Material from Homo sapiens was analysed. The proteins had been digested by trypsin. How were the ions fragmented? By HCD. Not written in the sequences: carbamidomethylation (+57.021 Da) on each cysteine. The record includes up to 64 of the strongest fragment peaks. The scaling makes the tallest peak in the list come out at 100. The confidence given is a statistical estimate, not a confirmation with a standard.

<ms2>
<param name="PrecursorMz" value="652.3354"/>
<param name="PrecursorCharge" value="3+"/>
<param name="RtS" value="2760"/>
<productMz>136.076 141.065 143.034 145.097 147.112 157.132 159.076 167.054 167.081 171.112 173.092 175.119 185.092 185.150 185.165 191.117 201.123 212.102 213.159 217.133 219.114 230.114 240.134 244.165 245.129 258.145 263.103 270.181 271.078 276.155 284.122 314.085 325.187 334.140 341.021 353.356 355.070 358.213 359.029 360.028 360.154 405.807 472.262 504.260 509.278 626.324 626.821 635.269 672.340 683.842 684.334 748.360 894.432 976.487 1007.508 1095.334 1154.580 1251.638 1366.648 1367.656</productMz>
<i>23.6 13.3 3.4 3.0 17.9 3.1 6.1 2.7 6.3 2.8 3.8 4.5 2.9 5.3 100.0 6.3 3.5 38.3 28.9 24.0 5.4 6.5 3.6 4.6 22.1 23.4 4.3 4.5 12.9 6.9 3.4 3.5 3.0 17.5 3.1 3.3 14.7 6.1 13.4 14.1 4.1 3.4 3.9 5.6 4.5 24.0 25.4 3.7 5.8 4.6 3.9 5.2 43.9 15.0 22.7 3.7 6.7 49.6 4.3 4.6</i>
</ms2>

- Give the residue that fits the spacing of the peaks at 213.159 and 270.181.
  Gap of 57.022 observed, consistent with residue mass 57.021 for glycine (G).

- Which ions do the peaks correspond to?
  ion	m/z
y(1)+	147.112
y(2)+	276.155
y(8)+	894.432
y(9)+	1007.508
y(9)++	504.260
y(10)+	1154.580
y(11)+	1251.638
y(11)++	626.324
y(12)+	1366.648
y(12)++	683.842
b(2)+	213.159
b(3)+	270.181
y(2)-H2O+	258.145
y(5)-NH3+	635.269
y(13)-H2O++	748.360
a(2)+	185.165
internal-GT-H2O	141.065
internal-TA-CO	145.097
internal-GT	159.076
internal-LG	171.112
internal-TA	173.092
internal-AF-CO	191.117
internal-GTA-H2O	212.102
internal-PF-CO	217.133
internal-AF	219.114
internal-GTA	230.114
internal-PF	245.129
internal-FD	263.103
internal-AFD	334.140
internal-PFL	358.213
internal-FDP	360.154
y(11)++ M+1	626.821
y(12)+ M+1	1367.656

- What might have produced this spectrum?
  VLGTAFDPFLGGKNFDEK
How sure: confident, 99%
Competing matches: none found

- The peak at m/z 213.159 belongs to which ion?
  m/z 213.159 represents b(2)+, namely the first 2 residues (VL), charge 1+.

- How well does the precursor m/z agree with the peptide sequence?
  m/z (calc) = 652.3352; error = +0.4 ppm.

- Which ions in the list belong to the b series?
  b2 and b3.